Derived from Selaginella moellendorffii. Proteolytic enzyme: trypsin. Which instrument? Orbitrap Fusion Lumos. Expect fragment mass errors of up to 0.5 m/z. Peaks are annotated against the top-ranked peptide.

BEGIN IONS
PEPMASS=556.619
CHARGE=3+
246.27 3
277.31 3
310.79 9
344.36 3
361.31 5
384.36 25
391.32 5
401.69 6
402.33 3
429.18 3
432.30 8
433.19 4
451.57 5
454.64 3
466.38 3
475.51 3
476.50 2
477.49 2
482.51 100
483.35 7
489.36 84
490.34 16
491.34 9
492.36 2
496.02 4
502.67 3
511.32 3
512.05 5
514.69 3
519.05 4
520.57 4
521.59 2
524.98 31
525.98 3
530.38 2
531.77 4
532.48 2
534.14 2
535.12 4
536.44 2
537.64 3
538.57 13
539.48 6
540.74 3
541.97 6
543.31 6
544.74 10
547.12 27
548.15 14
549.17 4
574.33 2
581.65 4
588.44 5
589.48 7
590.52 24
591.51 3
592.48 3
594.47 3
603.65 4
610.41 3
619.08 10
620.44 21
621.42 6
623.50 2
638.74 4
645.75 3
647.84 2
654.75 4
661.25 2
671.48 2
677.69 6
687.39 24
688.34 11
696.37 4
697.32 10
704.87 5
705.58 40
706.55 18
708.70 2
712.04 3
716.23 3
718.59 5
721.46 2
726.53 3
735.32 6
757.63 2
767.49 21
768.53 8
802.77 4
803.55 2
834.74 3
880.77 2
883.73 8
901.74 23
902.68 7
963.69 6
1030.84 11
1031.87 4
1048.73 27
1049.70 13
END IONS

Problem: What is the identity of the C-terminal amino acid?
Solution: R, arginine.

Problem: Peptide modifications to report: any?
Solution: None.

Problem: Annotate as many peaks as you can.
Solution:
m/z 246.27: y2 +AR
m/z 361.31: y3 +D
m/z 432.30: y4 +A
m/z 489.36: y5 +G
m/z 620.44: y6 +M
m/z 310.79: y6^2
m/z 767.49: y7 +F
m/z 384.36: y7^2
m/z 963.69: y9 +PV
m/z 482.51: y9^2
m/z 589.48: y11^2 +TI
m/z 277.31: b2 +YL
m/z 705.58: b6
m/z 901.74: b8 +PV
m/z 1048.73: b9 +F
m/z 524.98: b9^2
m/z 590.52: b10^2 +M
m/z 619.08: b11^2 +G
m/z 490.34: y5+i
m/z 621.42: y6+i
m/z 706.55: b6+i
m/z 768.53: y7+i
m/z 902.68: b8+i
m/z 1049.70: b9+i

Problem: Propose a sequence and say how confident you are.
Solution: {"YLDVTIPVFMGADAR": "confident"}

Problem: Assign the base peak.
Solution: The peak at m/z 482.51 is assigned to y9^2, which represents the last 9 residues (PVFMGADAR), charge 2+.